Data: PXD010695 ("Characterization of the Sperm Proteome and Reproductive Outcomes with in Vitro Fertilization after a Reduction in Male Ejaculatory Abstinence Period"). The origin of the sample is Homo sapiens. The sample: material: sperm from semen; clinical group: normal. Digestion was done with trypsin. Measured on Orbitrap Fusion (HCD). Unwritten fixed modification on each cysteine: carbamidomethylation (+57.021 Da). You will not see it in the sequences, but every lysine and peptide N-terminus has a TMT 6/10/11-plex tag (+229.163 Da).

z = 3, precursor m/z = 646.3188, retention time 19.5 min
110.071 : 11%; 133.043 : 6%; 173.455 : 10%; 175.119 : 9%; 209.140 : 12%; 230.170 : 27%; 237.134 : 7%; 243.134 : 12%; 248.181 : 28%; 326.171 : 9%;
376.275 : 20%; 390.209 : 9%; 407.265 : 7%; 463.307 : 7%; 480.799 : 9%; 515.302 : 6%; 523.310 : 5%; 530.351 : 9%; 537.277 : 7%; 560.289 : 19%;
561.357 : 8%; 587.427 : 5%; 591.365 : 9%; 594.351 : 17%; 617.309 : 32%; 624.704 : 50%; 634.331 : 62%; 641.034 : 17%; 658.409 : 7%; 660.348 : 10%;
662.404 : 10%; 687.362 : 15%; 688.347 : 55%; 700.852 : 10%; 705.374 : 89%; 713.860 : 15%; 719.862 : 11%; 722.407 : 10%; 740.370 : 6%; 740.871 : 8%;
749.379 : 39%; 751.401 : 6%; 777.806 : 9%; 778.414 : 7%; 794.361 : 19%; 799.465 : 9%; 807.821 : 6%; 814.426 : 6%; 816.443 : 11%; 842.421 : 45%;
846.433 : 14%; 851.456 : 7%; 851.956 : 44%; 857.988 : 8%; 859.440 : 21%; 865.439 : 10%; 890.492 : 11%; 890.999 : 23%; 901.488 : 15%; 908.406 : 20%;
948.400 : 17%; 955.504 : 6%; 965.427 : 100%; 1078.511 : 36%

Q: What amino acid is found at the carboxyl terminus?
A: Arginine (R)

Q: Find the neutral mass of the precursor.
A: Neutral mass = 3 × (m/z − 1.00728) = 1935.935 Da.

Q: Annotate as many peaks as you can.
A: {"y8": 965.427, "y5": 634.331, "y9": 1078.511, "y5-17": 617.309, "whole tag": 230.170, "b7": 859.440, "y7": 908.406, "y6": 794.361, "y8-17": 948.400, "y3": 390.209, "y1": 175.119, "y4": 537.277, "imm(C(cam))": 133.043}

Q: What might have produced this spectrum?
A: AGIDGESIGNCPFSQR - almost certain, 99%